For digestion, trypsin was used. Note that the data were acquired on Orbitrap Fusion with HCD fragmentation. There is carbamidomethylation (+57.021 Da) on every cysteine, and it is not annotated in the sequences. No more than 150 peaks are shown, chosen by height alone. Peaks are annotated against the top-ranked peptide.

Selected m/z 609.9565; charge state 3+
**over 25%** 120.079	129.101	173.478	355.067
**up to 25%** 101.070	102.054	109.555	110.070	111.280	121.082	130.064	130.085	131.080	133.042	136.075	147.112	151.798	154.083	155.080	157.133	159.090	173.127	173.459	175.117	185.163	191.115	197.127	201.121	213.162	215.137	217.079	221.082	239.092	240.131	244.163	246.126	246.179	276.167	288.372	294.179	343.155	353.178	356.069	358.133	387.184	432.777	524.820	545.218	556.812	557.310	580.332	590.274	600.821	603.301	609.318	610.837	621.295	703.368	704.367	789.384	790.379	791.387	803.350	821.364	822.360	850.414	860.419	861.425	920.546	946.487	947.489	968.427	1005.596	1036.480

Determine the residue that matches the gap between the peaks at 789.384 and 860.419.
The difference is 71.035, which corresponds to alanine (A), residue mass 71.037.

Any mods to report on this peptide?
No.

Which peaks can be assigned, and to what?
y1	147.112
y2	246.179
y5	603.301
y6	789.384
y7	860.419
b2	276.167
b7	821.364
b8	968.427
y1-H2O	129.101
y1-NH3	130.085
b7-H2O	803.350
int. NNE	358.133
imm(E)	102.054
imm(F)	120.079
imm(W)	159.090
imm(F) 13C	121.082
b7 13C	822.360
y7 13C	861.425

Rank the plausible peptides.
* FKTEDEAFAWNNEVK (confidence 99%)

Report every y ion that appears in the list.
y1, y2, y5, y6 and y7.